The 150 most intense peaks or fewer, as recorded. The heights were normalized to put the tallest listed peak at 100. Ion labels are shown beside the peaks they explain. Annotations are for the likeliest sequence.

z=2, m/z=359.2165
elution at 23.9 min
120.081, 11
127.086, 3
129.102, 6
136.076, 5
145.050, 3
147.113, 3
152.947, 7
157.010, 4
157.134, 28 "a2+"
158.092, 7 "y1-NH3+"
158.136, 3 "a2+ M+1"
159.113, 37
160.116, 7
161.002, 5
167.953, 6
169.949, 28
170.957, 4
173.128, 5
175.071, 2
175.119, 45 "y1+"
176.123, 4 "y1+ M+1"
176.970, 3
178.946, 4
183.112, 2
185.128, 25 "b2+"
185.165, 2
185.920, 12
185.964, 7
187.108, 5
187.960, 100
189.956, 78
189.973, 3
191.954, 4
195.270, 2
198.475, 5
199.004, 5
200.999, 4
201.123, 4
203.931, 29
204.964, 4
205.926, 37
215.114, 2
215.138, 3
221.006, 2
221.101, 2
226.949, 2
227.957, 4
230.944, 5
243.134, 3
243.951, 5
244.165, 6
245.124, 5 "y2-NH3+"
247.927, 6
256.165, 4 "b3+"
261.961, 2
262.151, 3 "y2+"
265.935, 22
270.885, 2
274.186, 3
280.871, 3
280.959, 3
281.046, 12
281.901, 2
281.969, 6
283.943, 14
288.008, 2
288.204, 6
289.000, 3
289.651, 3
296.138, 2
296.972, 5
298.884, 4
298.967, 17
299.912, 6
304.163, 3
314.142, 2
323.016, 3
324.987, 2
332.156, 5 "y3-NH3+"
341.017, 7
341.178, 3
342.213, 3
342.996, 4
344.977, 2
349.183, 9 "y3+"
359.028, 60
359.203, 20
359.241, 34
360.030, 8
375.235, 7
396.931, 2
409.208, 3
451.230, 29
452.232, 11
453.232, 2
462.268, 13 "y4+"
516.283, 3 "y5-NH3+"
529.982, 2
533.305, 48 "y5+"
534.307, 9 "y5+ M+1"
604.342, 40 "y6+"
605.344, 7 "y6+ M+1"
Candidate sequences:
1) IAALSSR (almost certain, 99%)
Formula: C30H56N10O10; Theoretical neutral mass: 716.4181 Da; Precursor mass error: +0.5 ppm; Bonds covered: 6 of 6; Protein match: glycogenin glucosyltransferase (PTSG_12102, F2U7B4); Protein positions: 305-311; Species: Salpingoeca rosetta; Measured neutral mass: 716.418 Da; Residues whose order the peaks leave open: none

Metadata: The digestion used trypsin.